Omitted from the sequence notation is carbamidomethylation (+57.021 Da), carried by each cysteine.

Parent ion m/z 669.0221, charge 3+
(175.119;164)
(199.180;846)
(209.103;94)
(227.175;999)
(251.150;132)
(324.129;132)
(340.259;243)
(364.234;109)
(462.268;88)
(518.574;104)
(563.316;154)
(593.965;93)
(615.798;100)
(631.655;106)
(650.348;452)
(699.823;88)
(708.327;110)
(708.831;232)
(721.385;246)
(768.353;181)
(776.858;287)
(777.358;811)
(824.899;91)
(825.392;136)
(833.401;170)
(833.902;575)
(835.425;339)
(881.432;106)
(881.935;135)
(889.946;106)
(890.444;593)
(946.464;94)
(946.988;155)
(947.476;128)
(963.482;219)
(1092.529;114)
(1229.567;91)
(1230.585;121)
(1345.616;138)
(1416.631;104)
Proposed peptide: ILILHADHEQNASTSTVR, 99%
Modified residues: none
Precursor mass error: +2.8 ppm
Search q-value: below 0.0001
Order not shown by the fragments: A6-H8, S15-V17
Assignments: 175.119: y1, 199.180: a2, 209.103: internal HA, 227.175: b2, 251.150: internal LH, 324.129: internal HAD, 340.259: b3, 364.234: internal ILH, 462.268: y4, 563.316: y5, 650.348: y6, 699.823: y13-NH3++, 708.327: y13++, 721.385: y7, 768.353: y14-NH3++, 776.858: y14++, 824.899: y15-NH3++, 833.401: y15++, 835.425: y8, 881.432: y16-NH3++, 881.935: y16-NH3++ iso1, 889.946: y16++, 946.464: y9-NH3, 963.482: y9, 1092.529: y10

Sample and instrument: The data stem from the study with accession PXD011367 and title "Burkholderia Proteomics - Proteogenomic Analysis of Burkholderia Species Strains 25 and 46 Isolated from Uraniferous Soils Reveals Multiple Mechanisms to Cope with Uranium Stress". Species sampled: Burkholderia sp. H5.7(2011). Experimental condition: strain: SRS-46; genome: SAMN08567954; material: cells; treatment: uranyl nitrate; dose: 1000 µM uranium; time: 1 day; medium: 4 M medium with 0.04% yeast extract. Protease: trypsin. What were the spectra measured on? Q Exactive.